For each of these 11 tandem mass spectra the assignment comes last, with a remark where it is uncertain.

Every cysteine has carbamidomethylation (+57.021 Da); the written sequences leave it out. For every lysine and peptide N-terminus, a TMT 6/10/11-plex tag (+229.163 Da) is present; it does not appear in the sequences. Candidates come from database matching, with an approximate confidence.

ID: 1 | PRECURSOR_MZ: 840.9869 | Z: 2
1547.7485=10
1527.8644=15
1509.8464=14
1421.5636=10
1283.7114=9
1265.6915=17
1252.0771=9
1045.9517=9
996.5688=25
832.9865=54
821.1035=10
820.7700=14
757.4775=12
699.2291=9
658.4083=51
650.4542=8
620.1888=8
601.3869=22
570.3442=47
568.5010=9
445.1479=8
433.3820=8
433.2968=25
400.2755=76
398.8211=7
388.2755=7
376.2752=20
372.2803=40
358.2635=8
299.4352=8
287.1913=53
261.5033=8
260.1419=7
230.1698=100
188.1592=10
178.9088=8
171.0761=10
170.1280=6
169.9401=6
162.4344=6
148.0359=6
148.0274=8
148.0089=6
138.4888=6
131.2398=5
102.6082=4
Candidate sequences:
  GLP(+15.99)GP(+15.99)P(+15.99)GAVGPAGK, probability 0.75
Fragment ions: cleaved tag (230.1698), b2 (400.2755), b1 (287.1913), y5 (658.4083), b4 (570.3442), a2 (372.2803), y2 (433.2968), y4 (601.3869), y1 (376.2752), y6 (757.4775), P(+15.99)G internal (171.0761), y1-H2O (358.2635)

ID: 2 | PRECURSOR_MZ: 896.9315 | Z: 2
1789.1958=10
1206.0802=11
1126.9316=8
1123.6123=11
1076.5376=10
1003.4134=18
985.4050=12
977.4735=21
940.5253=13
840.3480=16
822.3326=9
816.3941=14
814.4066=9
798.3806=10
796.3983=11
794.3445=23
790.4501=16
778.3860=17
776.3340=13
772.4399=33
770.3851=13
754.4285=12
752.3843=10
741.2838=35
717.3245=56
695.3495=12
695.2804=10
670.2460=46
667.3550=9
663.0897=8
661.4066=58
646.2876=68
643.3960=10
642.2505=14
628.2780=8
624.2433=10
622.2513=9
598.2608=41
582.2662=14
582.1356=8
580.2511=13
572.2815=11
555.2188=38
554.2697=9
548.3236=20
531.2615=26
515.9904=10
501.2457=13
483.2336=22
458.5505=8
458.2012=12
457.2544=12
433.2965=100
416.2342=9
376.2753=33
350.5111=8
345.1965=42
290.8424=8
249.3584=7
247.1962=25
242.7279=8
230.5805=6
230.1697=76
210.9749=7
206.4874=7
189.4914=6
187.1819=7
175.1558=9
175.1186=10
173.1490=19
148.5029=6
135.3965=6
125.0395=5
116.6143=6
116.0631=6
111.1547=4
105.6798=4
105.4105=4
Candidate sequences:
  DADDAVYELDGK + an aluminium ion in place of three protons (+23.958 Da) (site open), probability 0.90
Fragment ions: y2 (433.2965), cleaved tag (230.1697), b4 (646.2876), y4 (661.4066), b5 (717.3245), b1 (345.1965), y1 (376.2753), b3 (531.2615), y6 (977.4735), y3 (548.3236), b6 (816.3941), y5-H2O (796.3983), b6-H2O (798.3806), y4-H2O (643.3960), y7 (1076.5376), y5 (814.4066), b2 (416.2342), b4-H2O (628.2780)

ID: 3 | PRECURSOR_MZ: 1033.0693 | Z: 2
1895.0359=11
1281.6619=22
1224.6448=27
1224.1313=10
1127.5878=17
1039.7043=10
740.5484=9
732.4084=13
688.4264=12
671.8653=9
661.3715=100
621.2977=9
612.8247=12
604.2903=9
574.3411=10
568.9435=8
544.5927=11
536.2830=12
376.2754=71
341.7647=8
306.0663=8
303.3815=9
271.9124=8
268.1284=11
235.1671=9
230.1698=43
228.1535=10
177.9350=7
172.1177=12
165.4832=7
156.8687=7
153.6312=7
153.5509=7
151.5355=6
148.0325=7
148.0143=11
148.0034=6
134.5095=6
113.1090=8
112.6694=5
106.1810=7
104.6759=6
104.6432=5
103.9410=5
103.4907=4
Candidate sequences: unassigned

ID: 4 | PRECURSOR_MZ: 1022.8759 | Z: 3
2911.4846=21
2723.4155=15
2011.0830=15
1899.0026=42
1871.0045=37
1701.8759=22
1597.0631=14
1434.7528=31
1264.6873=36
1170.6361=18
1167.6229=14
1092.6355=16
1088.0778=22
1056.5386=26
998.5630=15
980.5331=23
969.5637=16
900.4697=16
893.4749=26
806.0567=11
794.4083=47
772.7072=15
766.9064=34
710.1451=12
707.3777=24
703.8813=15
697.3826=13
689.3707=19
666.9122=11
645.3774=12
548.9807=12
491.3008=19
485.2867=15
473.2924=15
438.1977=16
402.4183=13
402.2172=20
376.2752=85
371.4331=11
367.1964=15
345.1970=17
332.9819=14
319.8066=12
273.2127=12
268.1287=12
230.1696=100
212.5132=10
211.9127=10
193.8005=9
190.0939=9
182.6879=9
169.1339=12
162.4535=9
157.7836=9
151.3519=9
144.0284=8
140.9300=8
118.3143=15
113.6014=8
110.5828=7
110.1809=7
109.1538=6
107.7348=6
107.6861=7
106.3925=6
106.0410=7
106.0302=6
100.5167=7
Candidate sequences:
  DGVGRP(+15.99)GLP(+15.99)GPP(+15.99)GPP(+15.99)GPVIYVSSEDK, probability 0.65
Fragment ions: cleaved tag (230.1696), y1 (376.2752), y5 (794.4083), b11 (1264.6873), b13 (1434.7528), y7 (1056.5386), y6 (893.4749), y4 (707.3777), b8-NH3 (980.5331), b16 (1701.8759), b2 (402.2172), b12 2+ (689.3707), y2 (491.3008), b1 (345.1970), P(+15.99)GPP(+15.99)G internal (438.1977), P(+15.99)GPV internal (367.1964), b19 (2011.0830), a3 (473.2924), b10 (1167.6229), b5-NH3 (697.3826), P(+15.99)GP internal (268.1287)

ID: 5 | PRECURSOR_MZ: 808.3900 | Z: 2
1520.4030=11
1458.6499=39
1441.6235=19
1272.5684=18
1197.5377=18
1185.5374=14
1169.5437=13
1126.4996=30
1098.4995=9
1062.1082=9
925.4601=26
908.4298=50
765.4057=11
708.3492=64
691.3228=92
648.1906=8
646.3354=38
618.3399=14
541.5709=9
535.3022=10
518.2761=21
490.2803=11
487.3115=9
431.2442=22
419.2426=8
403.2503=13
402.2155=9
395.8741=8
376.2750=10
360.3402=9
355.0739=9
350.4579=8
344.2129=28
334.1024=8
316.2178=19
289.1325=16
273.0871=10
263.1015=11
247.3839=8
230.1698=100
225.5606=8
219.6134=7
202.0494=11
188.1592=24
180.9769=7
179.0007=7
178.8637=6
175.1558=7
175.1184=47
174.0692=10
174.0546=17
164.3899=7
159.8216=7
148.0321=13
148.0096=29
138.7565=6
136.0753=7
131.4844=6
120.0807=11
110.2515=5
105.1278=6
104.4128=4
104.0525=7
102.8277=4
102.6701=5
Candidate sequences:
  NSSQFDW(+31.99)ALMR, probability 0.90
Fragment ions: cleaved tag (230.1698), y5-NH3 (691.3228), y5 (708.3492), b6 (908.4298), y1 (175.1184), b4 (646.3354), b7 (1126.4996), b1 (344.2129), b2 (431.2442), b3 (518.2761), a1 (316.2178), y10 (1272.5684), b8 (1197.5377), y2-NH3 (289.1325), a4 (618.3399), y9 (1185.5374), a2 (403.2503), a8 (1169.5437), imm(F) (120.0807), y4 (490.2803), FD internal (263.1015), y8 (1098.4995), y3-NH3 (402.2155), y3 (419.2426), DW(+31.99) internal (334.1024), imm(M) (104.0525)

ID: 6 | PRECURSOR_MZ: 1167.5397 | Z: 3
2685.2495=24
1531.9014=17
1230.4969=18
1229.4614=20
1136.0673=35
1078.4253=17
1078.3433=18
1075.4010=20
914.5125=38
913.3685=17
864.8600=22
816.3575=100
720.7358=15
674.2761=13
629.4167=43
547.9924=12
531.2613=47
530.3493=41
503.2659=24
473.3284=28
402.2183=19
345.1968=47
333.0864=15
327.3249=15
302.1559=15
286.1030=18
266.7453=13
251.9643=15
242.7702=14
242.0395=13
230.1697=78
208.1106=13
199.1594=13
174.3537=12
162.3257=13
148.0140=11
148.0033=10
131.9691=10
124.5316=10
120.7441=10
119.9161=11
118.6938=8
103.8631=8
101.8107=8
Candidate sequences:
  DGEP(+15.99)GDP(+15.99)GEDGRP(+15.99)GDTGPQGFP(+15.99)GTP(+15.99)GDVGPK, probability 0.35
Fragment ions: b6 (816.3575), cleaved tag (230.1697), b3 (531.2613), b1 (345.1968), y4 (629.4167), y3 (530.3493), y7 (914.5125), y21 2+ (1136.0673), y2 (473.3284), a3 (503.2659), y25 (2685.2495), b15 2+ (864.8600), b2 (402.2183), P(+15.99)GD internal (286.1030), b10 (1230.4969)

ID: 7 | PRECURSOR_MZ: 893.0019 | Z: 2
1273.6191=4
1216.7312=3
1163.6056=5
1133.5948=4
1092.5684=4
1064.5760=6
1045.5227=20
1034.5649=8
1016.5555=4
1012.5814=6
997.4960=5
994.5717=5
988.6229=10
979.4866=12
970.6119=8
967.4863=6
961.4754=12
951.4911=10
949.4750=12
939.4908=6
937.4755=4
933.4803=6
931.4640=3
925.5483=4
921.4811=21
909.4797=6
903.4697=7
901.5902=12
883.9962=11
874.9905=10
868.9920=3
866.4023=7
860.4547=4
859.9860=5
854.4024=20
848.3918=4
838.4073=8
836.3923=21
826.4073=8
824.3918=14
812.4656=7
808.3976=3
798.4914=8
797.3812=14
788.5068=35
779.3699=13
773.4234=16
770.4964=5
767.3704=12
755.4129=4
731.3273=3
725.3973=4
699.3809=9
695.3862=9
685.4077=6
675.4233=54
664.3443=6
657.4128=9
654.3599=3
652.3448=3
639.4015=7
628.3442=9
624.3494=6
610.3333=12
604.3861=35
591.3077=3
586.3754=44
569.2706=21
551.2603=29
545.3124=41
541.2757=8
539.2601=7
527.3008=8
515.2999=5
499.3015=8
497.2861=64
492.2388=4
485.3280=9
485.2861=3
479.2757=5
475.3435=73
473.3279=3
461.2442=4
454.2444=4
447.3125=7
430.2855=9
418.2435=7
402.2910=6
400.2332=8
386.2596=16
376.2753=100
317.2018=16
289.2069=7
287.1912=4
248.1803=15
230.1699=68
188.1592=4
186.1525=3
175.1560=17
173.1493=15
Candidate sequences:
  SLDLDSIIAEVK plus an aluminium ion in place of three protons (+23.958 Da), site not determined, probability 0.90
Fragment ions: y1 (376.2753), y2 (475.3435), cleaved tag (230.1699), y4 (675.4233), y3-H2O (586.3754), y5 (788.5068), y3 (604.3861), b3-H2O (551.2603), b3 (569.2706), b1 (317.2018), b5 (797.3812), b5-H2O (779.3699), y6 (901.5902), b7-H2O (979.4866), p-H2O 2+ (883.9962), y7 (988.6229), y4-H2O (657.4128), b2 (430.2855), a3 (541.2757), y7-H2O (970.6119), b6-H2O (866.4023), a1 (289.2069), b4-H2O (664.3443), a2 (402.2910), b7 (997.4960), b9-H2O (1163.6056), y5-H2O (770.4964), b8-H2O (1092.5684), y9 (1216.7312)

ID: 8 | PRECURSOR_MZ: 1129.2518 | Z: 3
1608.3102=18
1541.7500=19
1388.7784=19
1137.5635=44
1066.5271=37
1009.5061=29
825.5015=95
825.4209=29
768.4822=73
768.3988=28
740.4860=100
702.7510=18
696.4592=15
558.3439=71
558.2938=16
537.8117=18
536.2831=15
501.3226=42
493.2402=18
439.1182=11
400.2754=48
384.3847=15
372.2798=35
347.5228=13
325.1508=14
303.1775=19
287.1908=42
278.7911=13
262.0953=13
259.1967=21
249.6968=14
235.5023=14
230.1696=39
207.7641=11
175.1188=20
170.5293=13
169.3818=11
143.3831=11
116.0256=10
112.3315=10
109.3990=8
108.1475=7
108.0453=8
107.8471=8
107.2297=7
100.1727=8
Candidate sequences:
  GLTGPIGP(+15.99)P(+15.99)GP(+15.99)AGAP(+15.99)GDKGEAGPSGPP(+15.99)GPTGAR, probability 0.35
Fragment ions: a6 (740.4860), b7 (825.5015), b6 (768.4822), b4 (558.3439), b2 (400.2754), y13 (1137.5635), b3 (501.3226), b1 (287.1908), cleaved tag (230.1696), y12 (1066.5271), a2 (372.2798), y11 (1009.5061), y9 (825.4209), y8 (768.3988), a1 (259.1967), y1 (175.1188), y3 (303.1775), y6 (558.2938), GPP(+15.99)G internal (325.1508)

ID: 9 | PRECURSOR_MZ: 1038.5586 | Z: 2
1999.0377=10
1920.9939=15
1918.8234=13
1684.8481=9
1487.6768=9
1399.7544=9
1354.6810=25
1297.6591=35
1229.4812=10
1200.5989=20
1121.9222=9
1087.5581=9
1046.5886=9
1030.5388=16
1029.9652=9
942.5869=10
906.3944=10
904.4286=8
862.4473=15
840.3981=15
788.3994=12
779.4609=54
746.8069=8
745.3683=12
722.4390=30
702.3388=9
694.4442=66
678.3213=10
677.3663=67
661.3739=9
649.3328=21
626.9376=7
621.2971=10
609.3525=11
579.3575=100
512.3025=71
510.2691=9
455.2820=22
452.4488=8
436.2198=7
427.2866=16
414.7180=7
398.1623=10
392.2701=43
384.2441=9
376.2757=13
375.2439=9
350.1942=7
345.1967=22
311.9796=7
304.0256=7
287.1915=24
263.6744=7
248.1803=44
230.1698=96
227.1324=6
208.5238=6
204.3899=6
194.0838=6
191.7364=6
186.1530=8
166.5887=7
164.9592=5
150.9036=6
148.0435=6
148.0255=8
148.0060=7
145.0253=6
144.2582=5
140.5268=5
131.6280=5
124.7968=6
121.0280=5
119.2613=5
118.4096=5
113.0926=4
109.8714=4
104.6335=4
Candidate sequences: none found

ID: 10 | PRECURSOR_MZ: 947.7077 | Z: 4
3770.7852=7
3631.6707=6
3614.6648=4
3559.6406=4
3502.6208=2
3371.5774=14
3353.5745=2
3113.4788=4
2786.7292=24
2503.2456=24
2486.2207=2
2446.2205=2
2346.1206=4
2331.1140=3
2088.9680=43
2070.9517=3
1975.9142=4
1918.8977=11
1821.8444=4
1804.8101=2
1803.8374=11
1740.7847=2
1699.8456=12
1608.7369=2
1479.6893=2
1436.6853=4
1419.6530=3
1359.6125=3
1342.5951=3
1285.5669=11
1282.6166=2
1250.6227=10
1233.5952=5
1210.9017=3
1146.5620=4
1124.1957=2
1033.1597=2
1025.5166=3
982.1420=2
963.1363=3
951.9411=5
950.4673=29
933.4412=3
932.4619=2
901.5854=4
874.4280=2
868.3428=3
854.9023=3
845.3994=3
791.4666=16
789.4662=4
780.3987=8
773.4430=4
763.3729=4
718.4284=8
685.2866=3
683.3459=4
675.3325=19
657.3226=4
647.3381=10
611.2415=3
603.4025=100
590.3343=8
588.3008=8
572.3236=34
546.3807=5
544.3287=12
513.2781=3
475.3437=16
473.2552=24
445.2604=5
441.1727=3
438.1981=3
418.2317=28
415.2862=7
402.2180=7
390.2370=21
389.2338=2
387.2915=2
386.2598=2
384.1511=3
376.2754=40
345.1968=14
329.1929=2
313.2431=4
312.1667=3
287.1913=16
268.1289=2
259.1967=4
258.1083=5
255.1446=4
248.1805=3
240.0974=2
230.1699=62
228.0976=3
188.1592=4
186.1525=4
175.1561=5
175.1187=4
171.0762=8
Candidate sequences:
  GMP(+15.99)GSP(+15.99)GGPGNDGKP(+15.99)GPP(+15.99)GSQGESGRP(+15.99)GPP(+15.99)GPSGPR, probability 0.70
Fragment ions: cleaved tag (230.1699), y22 (2088.9680), y10 (950.4673), b2 (418.2317), y24 (2503.2456), a2 (390.2370), b5 (675.3325), b1 (287.1913), b14 (1699.8456), y19-H2O (1803.8374), b12 (1285.5669), y20 (1918.8977), a5 (647.3381), y13 (1250.6227), b4 (588.3008), y8 (780.3987), y13-NH3 (1233.5952), P(+15.99)GS internal (258.1083), y21 (1975.9142), y19 (1821.8444), y1 (175.1187), y8-NH3 (763.3729), y7 (683.3459), y2-NH3 (255.1446), y12-NH3 (1146.5620), y15 (1436.6853), y31 (3113.4788), b5-H2O (657.3226), a1 (259.1967), b7 (845.3994), y22-H2O (2070.9517), y5 (513.2781), y18 2+ (854.9023), PGND internal (384.1511), P(+15.99)GPP(+15.99)G internal (438.1981), PGNDG internal (441.1727), y10-NH3 (933.4412), b13 (1342.5951), P(+15.99)GG internal (228.0976), y3-NH3 (312.1667), y23 (2446.2205), y3 (329.1929), y10-H2O (932.4619), y24-NH3 (2486.2207), y19-NH3 (1804.8101), y34-NH3 (3353.5745), y34 3+ (1124.1957), P(+15.99)GS-H2O internal (240.0974), P(+15.99)GP internal (268.1289)

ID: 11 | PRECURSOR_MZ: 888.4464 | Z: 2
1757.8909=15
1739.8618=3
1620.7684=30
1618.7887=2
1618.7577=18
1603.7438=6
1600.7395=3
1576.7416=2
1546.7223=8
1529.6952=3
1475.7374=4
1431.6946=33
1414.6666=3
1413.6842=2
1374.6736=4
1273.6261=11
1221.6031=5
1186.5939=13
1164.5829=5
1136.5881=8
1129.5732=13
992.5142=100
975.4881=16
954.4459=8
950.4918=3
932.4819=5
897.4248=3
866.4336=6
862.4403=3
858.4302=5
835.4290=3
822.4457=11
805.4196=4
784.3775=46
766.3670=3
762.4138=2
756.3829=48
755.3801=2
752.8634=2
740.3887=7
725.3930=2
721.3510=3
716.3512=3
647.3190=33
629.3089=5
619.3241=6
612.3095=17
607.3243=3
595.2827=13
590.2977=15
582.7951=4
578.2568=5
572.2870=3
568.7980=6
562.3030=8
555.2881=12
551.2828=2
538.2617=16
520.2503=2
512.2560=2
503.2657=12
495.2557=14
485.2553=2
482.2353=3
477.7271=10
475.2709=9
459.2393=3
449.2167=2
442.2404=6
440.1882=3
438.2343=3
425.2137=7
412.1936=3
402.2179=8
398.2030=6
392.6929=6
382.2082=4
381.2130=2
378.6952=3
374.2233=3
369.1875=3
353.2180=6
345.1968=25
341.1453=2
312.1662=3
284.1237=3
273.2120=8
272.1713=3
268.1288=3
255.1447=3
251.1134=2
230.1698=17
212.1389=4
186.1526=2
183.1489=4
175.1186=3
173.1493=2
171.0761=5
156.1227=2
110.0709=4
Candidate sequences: no reliable match

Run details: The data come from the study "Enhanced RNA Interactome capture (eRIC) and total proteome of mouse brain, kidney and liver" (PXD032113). Material from Mus musculus was analysed. The protease here was trypsin. The instrument in this experiment was Orbitrap Fusion Lumos.